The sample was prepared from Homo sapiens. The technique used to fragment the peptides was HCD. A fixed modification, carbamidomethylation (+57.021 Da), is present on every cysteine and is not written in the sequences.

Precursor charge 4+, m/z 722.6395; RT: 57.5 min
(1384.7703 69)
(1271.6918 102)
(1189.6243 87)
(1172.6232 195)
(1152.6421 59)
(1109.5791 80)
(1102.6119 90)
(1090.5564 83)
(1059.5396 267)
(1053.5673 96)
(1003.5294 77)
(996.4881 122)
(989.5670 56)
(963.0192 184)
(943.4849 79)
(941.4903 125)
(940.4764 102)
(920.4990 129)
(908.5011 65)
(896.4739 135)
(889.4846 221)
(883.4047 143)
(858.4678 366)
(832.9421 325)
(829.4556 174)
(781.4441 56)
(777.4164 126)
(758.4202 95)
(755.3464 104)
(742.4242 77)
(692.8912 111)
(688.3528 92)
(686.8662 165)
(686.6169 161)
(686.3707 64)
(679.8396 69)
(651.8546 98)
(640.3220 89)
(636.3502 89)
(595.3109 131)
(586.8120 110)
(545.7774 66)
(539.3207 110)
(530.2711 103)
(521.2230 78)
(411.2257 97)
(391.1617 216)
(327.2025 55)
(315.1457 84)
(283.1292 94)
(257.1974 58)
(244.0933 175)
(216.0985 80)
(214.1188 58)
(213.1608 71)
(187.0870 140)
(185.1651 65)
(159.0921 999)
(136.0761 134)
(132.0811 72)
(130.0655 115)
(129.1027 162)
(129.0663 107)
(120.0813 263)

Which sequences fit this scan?
GAWSNVLRGMGGAFVLVLYDEIKKYT [very likely, 90%]

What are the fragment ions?
120.0813 is imm. F, 129.0663 is b2, 136.0761 is imm. Y, 159.0921 is imm. W, 185.1651 is internal VL-CO, 213.1608 is internal VL, 214.1188 is internal NV, 257.1974 is internal KK, 283.1292 is y2, 315.1457 is b3, 327.2025 is internal NVL, 411.2257 is y3, 521.2230 is internal LYDE, 530.2711 is y8²⁺, 539.3207 is y4, 586.8120 is y9²⁺, 636.3502 is y10²⁺, 692.8912 is y11²⁺, 742.4242 is y12²⁺, 758.4202 is y20³⁺, 781.4441 is y6, 829.4556 is y22³⁺, 896.4739 is y7, 908.5011 is y16²⁺, 920.4990 is y24³⁺, 941.4903 is b9, 1059.5396 is y8, 1172.6232 is y9, 1271.6918 is y10, 1384.7703 is y11

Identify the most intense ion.
It is imm. W at m/z 159.0921: the immonium ion of tryptophan.